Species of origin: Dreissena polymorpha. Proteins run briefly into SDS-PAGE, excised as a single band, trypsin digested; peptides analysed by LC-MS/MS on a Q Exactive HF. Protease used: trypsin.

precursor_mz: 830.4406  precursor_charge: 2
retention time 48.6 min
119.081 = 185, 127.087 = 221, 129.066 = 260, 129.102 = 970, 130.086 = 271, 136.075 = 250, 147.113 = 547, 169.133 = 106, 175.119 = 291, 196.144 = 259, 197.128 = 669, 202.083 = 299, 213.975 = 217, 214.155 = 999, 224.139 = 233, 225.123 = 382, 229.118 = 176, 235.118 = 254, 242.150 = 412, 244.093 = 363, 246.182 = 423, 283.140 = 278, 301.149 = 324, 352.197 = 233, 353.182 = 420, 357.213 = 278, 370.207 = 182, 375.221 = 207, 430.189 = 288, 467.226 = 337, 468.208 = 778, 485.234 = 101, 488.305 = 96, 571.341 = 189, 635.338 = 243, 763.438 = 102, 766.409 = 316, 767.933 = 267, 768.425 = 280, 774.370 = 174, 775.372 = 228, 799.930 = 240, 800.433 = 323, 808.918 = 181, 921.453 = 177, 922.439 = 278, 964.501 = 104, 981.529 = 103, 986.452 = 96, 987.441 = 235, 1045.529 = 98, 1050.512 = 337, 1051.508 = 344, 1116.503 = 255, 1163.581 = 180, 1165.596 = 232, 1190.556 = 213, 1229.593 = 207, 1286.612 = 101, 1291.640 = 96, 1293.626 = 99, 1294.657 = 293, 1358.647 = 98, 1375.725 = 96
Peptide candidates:
1. QIQDLQQK[Carbamyl]M[Oxidation]IEVK	0.50
2. something unlisted	0.50
Neutral mass: 1658.867 Da
Peaks accounted for: 214.155 -> a2, 129.102 -> y1-H2O, 468.208 -> b4-NH3, 147.113 -> y1, 246.182 -> y2, 353.182 -> b3-NH3, 242.150 -> b2, 225.123 -> b2-NH3, 467.226 -> b4-H2O, 766.409 -> y12++, 357.213 -> y3-H2O, 130.086 -> y1-NH3, 635.338 -> y5, 352.197 -> b3-H2O, 224.139 -> b2-H2O, 375.221 -> y3, 571.341 -> y5-CH4SO, 370.207 -> b3, 485.234 -> b4, 1045.529 -> y8-NH3, 488.305 -> y4